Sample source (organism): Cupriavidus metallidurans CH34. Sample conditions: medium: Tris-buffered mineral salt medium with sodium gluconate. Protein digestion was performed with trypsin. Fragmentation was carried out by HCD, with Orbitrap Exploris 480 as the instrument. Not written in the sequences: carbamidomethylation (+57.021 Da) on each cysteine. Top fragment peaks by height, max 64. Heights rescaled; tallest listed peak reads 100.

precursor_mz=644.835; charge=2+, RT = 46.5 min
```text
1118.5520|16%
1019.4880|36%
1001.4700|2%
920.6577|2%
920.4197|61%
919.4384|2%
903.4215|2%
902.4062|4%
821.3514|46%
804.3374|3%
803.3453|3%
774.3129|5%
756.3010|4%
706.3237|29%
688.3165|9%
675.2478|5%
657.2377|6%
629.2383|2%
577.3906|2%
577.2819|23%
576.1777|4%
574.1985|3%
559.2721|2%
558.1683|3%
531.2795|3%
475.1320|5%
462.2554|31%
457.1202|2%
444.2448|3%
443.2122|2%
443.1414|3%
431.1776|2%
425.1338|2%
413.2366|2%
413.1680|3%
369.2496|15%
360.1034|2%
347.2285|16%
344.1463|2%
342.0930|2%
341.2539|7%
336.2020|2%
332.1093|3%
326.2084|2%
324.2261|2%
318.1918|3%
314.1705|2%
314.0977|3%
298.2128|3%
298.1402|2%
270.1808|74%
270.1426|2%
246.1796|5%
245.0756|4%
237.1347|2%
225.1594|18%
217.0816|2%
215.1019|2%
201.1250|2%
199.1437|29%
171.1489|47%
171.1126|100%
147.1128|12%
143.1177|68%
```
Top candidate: AVVVVDEN(deam)DTVK
Certainty: secure
PTMs: deamidation on N8
Intensity explained: 89%
From protein: Thiol peroxidase (tpx, Q1LIT6)
Observed mass: 1287.655 Da
Peak assignments: {"143.12": "a2", "147.11": "y1", "171.11": "b2", "171.15": "internal-VV-28", "199.14": "internal-VV", "201.13": "internal-TV", "215.10": "internal-VD", "217.08": "internal-DT", "245.08": "internal-DE", "246.18": "y2", "270.18": "b3", "298.21": "internal-VVV", "314.10": "internal-N(deam)DT-18", "314.17": "internal-VVD", "332.11": "internal-N(deam)DT", "341.25": "a4", "342.09": "internal-DEN(deam)-18", "344.15": "internal-VDE", "347.23": "y3", "360.10": "internal-DEN(deam)", "369.25": "b4", "413.24": "internal-VVVD", "431.18": "internal-N(deam)DTV", "443.21": "internal-VVDE", "444.24": "y4-18", "462.26": "y4", "475.13": "internal-DEN(deam)D", "559.27": "y5-18", "577.28": "y5", "688.32": "y6-18", "706.32": "y6", "803.35": "y7-18", "821.35": "y7", "902.41": "y8-18", "920.42": "y8", "1001.47": "y9-18", "1019.49": "y9", "1118.55": "y10"}